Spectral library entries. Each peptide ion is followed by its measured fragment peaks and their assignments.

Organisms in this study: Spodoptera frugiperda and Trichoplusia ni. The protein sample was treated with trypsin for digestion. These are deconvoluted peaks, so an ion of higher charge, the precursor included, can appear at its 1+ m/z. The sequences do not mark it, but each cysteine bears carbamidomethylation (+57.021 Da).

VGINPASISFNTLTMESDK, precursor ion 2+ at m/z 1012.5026
110.071 38%
120.081 41% = imm(F)
129.102 45% = a2
130.086 23% = y1-17
136.076 74%
141.102 30%
143.118 24%
147.113 49% = y1
157.097 23% = b2
169.097 56%
169.133 22%
171.113 24%
173.128 53%
175.119 52%
183.112 18%
183.149 13%
187.144 13%
195.076 13%
197.128 18%
199.180 12%
200.139 12%
201.123 56%
204.134 27%
209.091 14%
212.103 47%
214.118 15%
215.139 19%
225.159 14%
226.118 26%
227.102 19%
227.175 14%
228.134 50%
229.116 12%
230.080 25%
238.118 29% = int. PAS-18
244.092 16%
256.128 31% = int. PAS
270.181 35% = b3
282.180 40%
283.140 18% = int. NPA
285.156 40% = int. GIN
312.153 25%
314.098 28% = int. ESD-18
319.160 21%
332.108 28% = int. ESD
339.202 29%
349.172 31% = y3
351.202 14%
352.161 18%
356.144 28%
370.173 15% = int. NPAS
384.223 30% = b4
404.163 50%
406.193 56%
427.180 18%
431.180 25%
445.192 12%
457.202 16%
464.247 27% = b5-17
467.180 17%
478.214 22% = y4
483.223 17%
496.200 37%
503.231 29%
514.212 53%
519.209 29%
519.272 21%
532.224 28%
535.292 13% = b6-17
560.253 28%
604.304 18%
609.257 43% = y5
627.292 37%
632.291 25%
645.310 21%
682.340 17%
710.301 64% = y6
761.338 11%
811.385 18%
823.386 26% = y7
834.352 16%
860.401 16%
924.426 18% = y8
1000.518 51%
1019.467 14%
1037.474 100%
1064.515 50%
1148.511 14%
1166.528 21%
1185.547 30% = y10
1254.559 12% = y11-18
1265.585 15%
1272.577 100% = y11
1378.680 13%
1379.668 14%
1385.665 30% = y12
1456.708 13%
1472.690 41% = y13
1493.763 12%
1640.780 46% = y15
Probability correct: 0.99

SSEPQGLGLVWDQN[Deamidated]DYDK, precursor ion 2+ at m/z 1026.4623
115.087 25%
120.081 6%
129.066 8%
129.103 21% = y1-18
130.087 14% = y1-17
136.076 13% = imm(Y)
147.077 8% = a2
147.113 30% = y1
157.061 15% = b2-18
159.092 7% = imm(W)
175.072 8% = b2
175.119 8%
183.113 6%
185.092 6%
186.087 10%
198.124 14%
199.072 7%
200.139 17%
201.124 13%
209.092 7%
211.144 7%
212.103 8%
213.086 5%
226.119 78%
227.103 8%
228.134 19% = int. GLG
229.117 6%
244.093 7%
249.090 9%
259.075 15%
261.124 8%
262.141 24% = y2
277.086 92%
279.134 8%
283.140 49% = int. PQG
286.104 15% = b3-18
300.167 13%
327.130 18%
332.193 21%
337.150 13%
339.167 14%
341.218 12% = int. GLGL
368.230 20%
373.117 9%
375.170 18%
391.128 100%
394.173 12%
396.226 23% = int. PQGL
403.231 16%
425.203 31% = y3
438.277 8%
440.213 16%
453.246 6% = int. PQGLG
459.192 11%
476.219 43%
486.196 6%
488.254 7%
490.263 27%
504.213 68%
538.336 13%
540.230 51% = y4
566.333 12% = int. PQGLGL
572.276 9%
577.294 42%
589.303 6%
601.342 9%
617.298 7%
637.406 6%
655.257 44% = y5
665.403 8%
671.339 6% = a7
681.321 6% = b7-18
699.336 7% = b7
740.358 32%
765.302 10% = y6-18
766.288 45% = y6-17
783.315 24% = y6
829.422 6%
837.377 8%
854.401 51%
898.342 31% = y7
967.486 32%
1084.420 57% = y8
1160.597 7%
1177.621 80%
1183.493 32% = y9
1291.667 8%
1296.577 6% = y10
1301.634 37%
1348.690 25%
1353.597 37% = y11
1355.586 6%
1365.638 13%
1435.719 36%
1437.705 6%
1466.683 5% = y12
1523.706 10% = y13
1524.696 13% = y13 isotope
1548.805 22%
1748.806 13% = y15
Probability correct: 0.99